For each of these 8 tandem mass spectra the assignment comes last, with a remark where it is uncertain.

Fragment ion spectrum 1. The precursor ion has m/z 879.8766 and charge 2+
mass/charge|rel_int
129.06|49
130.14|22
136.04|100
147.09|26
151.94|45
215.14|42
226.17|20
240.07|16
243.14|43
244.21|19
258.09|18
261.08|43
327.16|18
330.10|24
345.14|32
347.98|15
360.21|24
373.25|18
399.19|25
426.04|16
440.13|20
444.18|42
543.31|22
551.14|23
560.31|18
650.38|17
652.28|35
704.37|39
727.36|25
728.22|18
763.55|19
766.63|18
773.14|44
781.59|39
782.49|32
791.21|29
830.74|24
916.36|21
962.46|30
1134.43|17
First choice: AGGGRPSS(+79.97)PSPSVVS(+79.97)EK (45%); AGGGRPS(+79.97)SPSPSVVS(+79.97)EK (20%); AGGGRPSSPS(+79.97)PSVVS(+79.97)EK (15%); AGGGRPSS(+79.97)PS(+79.97)PSVVSEK (10%)
The site of the modification is ambiguous.
Peak assignments (top candidate):
- y1, 147.09
- b2, 129.06
- b4, 243.14
- b5, 399.19
- y2-H2O, 258.09
- y3-H3PO4, 345.14
- y3-NH3, 426.04
- y4-H3PO4, 444.18
- y5-H3PO4, 543.31
- y7-H3PO4, 727.36
- b8-H3PO4, 652.28
- b10-H2O, 916.36
- a4, 215.14
- parent-H3PO4++, 830.74

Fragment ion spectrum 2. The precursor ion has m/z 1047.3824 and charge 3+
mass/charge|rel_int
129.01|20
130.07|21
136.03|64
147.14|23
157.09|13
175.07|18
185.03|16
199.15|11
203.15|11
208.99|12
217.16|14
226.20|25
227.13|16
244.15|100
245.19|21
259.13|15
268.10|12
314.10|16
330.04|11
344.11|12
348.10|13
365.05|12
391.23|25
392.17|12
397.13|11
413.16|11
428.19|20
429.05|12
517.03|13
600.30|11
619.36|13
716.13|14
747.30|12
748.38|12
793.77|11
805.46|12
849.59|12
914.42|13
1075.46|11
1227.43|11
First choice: no reliable match

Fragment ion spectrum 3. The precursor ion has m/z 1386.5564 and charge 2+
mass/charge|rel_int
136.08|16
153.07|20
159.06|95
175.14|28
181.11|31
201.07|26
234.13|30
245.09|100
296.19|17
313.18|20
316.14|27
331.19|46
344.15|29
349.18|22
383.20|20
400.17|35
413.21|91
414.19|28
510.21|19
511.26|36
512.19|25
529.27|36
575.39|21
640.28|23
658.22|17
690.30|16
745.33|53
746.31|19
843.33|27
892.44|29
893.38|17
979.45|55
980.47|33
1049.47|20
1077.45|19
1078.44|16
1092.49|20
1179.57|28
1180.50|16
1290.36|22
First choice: no confident match

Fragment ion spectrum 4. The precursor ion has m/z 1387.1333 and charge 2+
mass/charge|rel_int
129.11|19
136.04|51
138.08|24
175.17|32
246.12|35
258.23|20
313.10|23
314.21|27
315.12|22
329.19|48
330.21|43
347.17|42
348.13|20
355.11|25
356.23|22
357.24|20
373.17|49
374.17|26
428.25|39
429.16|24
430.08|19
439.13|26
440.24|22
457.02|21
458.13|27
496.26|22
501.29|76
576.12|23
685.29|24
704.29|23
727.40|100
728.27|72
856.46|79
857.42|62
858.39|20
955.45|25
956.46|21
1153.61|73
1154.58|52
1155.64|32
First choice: no peptide assigned

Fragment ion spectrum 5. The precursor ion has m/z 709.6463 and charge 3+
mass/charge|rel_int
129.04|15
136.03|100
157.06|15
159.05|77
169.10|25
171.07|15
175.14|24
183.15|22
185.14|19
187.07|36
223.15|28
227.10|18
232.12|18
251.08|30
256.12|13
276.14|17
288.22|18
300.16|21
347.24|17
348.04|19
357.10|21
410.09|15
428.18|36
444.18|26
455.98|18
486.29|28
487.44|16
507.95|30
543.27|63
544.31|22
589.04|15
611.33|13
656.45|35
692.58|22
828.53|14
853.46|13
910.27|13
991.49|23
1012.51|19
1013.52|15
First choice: no peptide assigned

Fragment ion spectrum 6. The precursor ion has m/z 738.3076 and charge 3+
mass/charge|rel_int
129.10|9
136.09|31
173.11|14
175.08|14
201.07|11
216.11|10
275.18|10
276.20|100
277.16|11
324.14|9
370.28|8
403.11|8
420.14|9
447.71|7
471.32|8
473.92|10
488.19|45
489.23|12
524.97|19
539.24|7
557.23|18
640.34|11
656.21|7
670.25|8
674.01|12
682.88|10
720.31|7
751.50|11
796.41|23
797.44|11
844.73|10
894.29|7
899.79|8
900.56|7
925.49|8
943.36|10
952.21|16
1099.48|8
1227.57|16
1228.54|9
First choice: unknown

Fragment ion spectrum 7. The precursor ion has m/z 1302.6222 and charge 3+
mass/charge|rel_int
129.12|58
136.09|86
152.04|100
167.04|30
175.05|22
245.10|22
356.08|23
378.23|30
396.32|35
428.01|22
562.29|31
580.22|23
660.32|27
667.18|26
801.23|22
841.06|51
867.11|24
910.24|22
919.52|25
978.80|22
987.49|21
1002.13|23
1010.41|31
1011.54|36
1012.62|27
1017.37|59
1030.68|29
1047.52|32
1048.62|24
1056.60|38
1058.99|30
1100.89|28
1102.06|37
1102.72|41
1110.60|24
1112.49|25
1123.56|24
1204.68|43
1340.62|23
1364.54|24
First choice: no reliable match

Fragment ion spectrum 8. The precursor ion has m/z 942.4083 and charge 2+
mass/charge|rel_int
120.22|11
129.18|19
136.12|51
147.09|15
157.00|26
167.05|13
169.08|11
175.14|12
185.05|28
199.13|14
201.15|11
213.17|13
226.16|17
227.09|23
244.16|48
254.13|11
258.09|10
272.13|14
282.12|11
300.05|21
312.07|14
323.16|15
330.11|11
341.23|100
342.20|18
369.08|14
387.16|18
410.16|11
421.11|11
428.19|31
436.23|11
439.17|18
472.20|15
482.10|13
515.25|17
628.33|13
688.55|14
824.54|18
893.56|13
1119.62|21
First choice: SPSDLS(+79.97)PES(+79.97)PVLSSPPK (90%)
Peak assignments:
- y1, 147.09
- y3, 341.23
- y4, 428.19
- y5, 515.25
- y6, 628.33
- y8, 824.54
- b2, 185.05
- b3, 272.13
- b4, 387.16
- y1-H2O, 129.18
- y2-H2O, 226.16
- y2-NH3, 227.09
- y3-H2O, 323.16
- y4-H2O, 410.16
- y11-H3PO4, 1119.62
- b2-H2O, 167.05
- b3-H2O, 254.13
- b4-H2O, 369.08
- a2, 157.00
- a5, 472.20
- y2 or a3, 244.16

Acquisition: Biological source: Mus musculus. Spectrometer: Orbitrap Fusion Lumos. Fragment masses are of low resolution, good to about 0.5 m/z.